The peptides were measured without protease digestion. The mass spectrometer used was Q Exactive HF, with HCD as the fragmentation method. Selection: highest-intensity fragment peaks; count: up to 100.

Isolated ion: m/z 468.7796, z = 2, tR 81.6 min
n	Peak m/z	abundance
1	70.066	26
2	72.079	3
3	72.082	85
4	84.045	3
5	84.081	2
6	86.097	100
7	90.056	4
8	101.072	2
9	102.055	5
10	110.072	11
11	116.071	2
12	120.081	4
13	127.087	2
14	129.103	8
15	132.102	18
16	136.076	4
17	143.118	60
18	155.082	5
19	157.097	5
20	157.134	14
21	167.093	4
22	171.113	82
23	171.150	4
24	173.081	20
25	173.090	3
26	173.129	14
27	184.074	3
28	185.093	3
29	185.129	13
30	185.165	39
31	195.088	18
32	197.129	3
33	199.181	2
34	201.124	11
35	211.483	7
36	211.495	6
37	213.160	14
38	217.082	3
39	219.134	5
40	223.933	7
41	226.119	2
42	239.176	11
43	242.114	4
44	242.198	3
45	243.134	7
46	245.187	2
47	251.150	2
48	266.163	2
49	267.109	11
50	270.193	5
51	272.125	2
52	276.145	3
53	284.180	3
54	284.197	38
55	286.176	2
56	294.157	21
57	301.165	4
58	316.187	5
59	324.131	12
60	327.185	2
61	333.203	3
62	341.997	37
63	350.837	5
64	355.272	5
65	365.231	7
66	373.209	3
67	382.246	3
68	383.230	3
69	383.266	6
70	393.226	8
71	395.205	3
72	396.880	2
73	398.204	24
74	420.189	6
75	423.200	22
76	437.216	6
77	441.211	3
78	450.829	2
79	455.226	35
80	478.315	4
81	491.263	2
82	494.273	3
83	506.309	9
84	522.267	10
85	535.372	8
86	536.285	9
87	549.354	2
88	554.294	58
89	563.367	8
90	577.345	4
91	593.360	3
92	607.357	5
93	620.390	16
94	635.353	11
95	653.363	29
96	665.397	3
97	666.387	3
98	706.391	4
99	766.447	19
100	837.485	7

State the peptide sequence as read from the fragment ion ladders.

The neutral mass of the precursor (m/z 468.7796, 2+) is 935.545 Da.

y ladder (C-terminus first), start = water + proton (19.018):
y1 132.102: +113.084 = L/I
y3 398.204: +266.102 = a gap that could be E + H
y4 455.226: +57.022 = G
y5 554.294: +99.068 = V
y6 653.363: +99.069 = V
y7 766.447: +113.084 = L/I
y8 837.485: +71.038 = A
MH+ - last y ion: 99.07 = V

b series, N-terminal residue first, counted from a proton (1.007):
b2 171.113: +170.106 = a gap that could be A + V, or G + L/I
b3 284.197: +113.084 = L/I
b4 383.266: +99.069 = V

Combined: VALVVG<gap 266.102>L. These steps give only the mass of each gap. L = Leu or Ile.

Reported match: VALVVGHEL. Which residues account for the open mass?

HE accounts for the 266.102 gap (calc. 266.102).
Whole peptide: calculated 935.544 Da, measured 935.545.

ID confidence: 0.99
Assignments: 132.10 y1 +L | 398.20 y3 +HE | 455.23 y4 +G | 554.29 y5 +V | 653.36 y6 +V | 327.19 y6^2+ | 766.45 y7 +L | 837.49 y8 +A | 171.11 b2 +VA | 284.20 b3 +L | 383.27 b4 +V | 243.13 y2-18 | 437.22 y4-18 | 536.29 y5-18 | 635.35 y6-18 | 143.12 a2 | 355.27 a4 | 129.10 internal-VG-28 | 157.10 internal-VG | 157.13 internal-AL-28 | 167.09 internal-GH-28 | 185.13 internal-AL | 185.17 internal-LV-28 | 195.09 internal-GH | 213.16 internal-LV | 267.11 internal-HE | 294.16 internal-VGH | 324.13 internal-GHE | 393.23 internal-VVGH | 423.20 internal-VGHE | 72.08 imm V | 84.05 imm E-18 | 86.10 imm L/I | 102.06 imm E | 110.07 imm H